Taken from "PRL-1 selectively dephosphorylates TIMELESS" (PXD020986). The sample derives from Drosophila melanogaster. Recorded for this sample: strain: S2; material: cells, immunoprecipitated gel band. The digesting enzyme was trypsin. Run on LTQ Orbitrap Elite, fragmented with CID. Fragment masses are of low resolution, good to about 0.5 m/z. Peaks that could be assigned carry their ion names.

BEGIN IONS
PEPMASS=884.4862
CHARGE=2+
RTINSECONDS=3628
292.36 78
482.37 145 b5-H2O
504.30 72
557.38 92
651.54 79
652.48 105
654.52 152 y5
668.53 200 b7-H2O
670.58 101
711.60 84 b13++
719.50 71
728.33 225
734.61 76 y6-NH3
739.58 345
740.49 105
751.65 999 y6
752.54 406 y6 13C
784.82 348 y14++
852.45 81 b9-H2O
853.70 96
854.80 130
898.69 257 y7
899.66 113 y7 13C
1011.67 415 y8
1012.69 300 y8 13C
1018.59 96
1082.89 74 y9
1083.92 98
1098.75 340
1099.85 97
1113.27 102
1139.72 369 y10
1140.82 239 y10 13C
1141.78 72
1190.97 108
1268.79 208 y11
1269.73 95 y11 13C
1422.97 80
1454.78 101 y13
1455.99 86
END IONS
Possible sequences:
1. SILGEEGALFPH[Carbamidomethyl]IVTK, probability 0.70
Precursor neutral mass: 1766.958 Da